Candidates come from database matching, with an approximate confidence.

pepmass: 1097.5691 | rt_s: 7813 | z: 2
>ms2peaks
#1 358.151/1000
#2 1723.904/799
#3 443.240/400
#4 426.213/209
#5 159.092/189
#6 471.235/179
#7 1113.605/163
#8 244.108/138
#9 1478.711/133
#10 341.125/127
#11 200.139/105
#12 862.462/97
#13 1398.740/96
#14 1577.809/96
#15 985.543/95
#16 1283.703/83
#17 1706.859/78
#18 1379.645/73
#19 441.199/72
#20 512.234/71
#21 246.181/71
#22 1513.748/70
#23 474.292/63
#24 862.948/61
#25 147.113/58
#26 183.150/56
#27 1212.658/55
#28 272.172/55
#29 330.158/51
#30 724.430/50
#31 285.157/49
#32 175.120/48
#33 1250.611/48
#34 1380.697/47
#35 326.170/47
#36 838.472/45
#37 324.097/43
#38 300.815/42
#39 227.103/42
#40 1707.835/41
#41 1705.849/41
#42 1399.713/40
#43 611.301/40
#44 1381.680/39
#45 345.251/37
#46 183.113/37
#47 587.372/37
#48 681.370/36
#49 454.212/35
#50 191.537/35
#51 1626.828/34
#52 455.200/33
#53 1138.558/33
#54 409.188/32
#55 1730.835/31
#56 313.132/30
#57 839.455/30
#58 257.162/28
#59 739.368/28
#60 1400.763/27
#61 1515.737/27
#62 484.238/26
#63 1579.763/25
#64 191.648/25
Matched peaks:
147.113 → y1
159.092 → immonium W
244.108 → b2
246.181 → y2
285.157 → internal GNI
326.170 → internal PLD
330.158 → a3
341.125 → b3-NH3
345.251 → y3
358.151 → b3
441.199 → internal PLDD
443.240 → a4
454.212 → b4-NH3
471.235 → b4
474.292 → y4
512.234 → internal PLDDA
587.372 → y5
611.301 → internal PLDDAV
681.370 → b6
724.430 → y6
838.472 → y7
862.462 → y15 2+
985.543 → y8
1113.605 → y9
1212.658 → y10
1283.703 → y11
1398.740 → y12
1513.748 → y13
1626.828 → y14
1706.859 → y15-NH3
1723.904 → y15
Call: WGNIPLDDAVQFNHLEVVK
Confidence in the match: very strong
Precursor mass error: +0.8 ppm | Cleavages seen: 17 of 18 | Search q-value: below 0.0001 | Precursor neutral mass: 2193.124 Da | Order not fixed by the main ion series: W1-G2

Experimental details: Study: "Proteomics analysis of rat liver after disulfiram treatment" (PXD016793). Sample: Rattus norvegicus. The sample: strain: Sprague-Dawley; material: liver; treatment: none (standard diet alone); dose: 0 mg/kg body weight; medium: standard diet; time: 12 weeks. Protease: trypsin. MS instrument: Q Exactive | fragmentation: HCD.